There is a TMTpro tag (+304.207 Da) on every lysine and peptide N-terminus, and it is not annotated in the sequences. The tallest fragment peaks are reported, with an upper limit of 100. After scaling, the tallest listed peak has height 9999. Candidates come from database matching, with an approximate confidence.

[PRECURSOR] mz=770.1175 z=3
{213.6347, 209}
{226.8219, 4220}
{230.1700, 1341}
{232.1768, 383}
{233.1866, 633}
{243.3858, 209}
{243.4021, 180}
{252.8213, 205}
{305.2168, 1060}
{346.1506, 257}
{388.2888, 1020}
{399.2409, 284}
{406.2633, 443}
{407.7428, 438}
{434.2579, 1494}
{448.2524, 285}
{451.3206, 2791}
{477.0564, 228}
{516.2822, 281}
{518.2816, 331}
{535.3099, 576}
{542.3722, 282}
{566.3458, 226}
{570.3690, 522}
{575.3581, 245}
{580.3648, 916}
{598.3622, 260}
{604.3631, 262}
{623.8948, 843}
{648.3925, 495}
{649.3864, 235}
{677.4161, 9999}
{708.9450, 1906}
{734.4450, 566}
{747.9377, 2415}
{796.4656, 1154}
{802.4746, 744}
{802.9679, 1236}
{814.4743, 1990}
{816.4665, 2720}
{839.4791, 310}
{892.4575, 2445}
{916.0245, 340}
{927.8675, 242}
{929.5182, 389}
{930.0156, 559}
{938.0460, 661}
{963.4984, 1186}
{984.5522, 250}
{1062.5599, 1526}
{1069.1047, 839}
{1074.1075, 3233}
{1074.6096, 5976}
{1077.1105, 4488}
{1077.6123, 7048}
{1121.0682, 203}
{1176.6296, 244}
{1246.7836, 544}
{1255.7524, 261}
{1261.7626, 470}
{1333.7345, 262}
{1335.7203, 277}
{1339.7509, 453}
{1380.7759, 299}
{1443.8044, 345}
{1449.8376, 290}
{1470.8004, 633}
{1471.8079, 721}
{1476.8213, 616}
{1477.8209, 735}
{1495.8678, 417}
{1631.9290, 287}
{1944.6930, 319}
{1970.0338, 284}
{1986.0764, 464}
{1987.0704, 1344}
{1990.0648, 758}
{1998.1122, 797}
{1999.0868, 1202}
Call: ETLEDAVKHPEK - very strong
Formula: C84[13C]21H173N19[15N]6O31 | Share of listed intensity explained: 44% | Measured neutral mass: 2307.331 Da | Order not fixed by the main ion series: E4-D5
Assignments: cleaved tag at 305.2168; a1 at 406.2633; y4(2+) at 407.7428; b1 at 434.2579; y1 at 451.3206; b2 at 535.3099; int(KH-CO) at 542.3722; int(KH) at 570.3690; y2 at 580.3648; y5(2+) at 623.8948; b3 at 648.3925; y3 at 677.4161; y7(2+) at 708.9450; b8(2+) at 747.9377; y4-H2O at 796.4656; y4 at 814.4743; b9(2+) at 816.4665; b5 at 892.4575; b11(2+) at 929.5182; b11(2+) isotope at 930.0156; y11(2+) at 938.0460; b6 at 963.4984; b7 at 1062.5599; y5 at 1246.7836; b9 at 1631.9290

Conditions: Proteins were cut into peptides with trypsin. MS used: Orbitrap Fusion Lumos.